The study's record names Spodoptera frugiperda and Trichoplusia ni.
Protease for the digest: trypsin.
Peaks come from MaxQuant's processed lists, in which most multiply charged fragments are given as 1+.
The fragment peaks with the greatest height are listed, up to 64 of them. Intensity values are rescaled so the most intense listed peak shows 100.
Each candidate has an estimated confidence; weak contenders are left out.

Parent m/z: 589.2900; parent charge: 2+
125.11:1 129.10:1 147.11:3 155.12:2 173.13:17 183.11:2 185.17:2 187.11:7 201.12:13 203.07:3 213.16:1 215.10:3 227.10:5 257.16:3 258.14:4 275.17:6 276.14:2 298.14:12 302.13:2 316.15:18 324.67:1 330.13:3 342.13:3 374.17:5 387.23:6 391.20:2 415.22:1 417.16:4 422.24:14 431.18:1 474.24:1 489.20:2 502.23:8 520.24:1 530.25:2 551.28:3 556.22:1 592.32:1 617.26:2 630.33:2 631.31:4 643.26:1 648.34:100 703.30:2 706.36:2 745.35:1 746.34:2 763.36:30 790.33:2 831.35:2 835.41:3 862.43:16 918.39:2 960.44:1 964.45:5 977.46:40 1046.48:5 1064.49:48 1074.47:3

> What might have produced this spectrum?
LSDVDPEFQK - very high, 99%

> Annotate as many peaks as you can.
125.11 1 n/a
129.10 1 y1-H2O
147.11 3 y1
155.12 2 n/a
173.13 17 a2
183.11 2 b2-H2O
185.17 2 n/a
187.11 7 internal-DV-CO
201.12 13 b2
203.07 3 internal-SD
213.16 1 n/a
215.10 3 internal-DV
227.10 5 internal-PE
257.16 3 y2-H2O
258.14 4 y2-NH3
275.17 6 y2
276.14 2 internal-FQ
298.14 12 b3-H2O
302.13 2 internal-SDV
316.15 18 b3
324.67 1 y5 2+
330.13 3 internal-DVD
342.13 3 internal-DPE
374.17 5 internal-PEF
387.23 6 a4
391.20 2 n/a
415.22 1 b4
417.16 4 internal-SDVD
422.24 14 y3
431.18 1 n/a
474.24 1 n/a
489.20 2 internal-DPEF
502.23 8 internal-PEFQ
520.24 1 n/a
530.25 2 b5
551.28 3 y4
556.22 1 n/a
592.32 1 n/a
617.26 2 n/a
630.33 2 y5-H2O
631.31 4 y5-NH3
643.26 1 n/a
648.34 100 y5
703.30 2 n/a
706.36 2 n/a
745.35 1 y6-H2O
746.34 2 y6-NH3
763.36 30 y6
790.33 2 n/a
831.35 2 n/a
835.41 3 n/a
862.43 16 y7
918.39 2 n/a
960.44 1 y8-NH3
964.45 5 n/a
977.46 40 y8
1046.48 5 y9-H2O
1064.49 48 y9
1074.47 3 n/a

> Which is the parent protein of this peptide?
Atlastin-like (LOC113504945, A0A7E5WSI4, Trichoplusia ni), residues 271 to 280.

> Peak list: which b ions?
b2, b3, b4 and b5.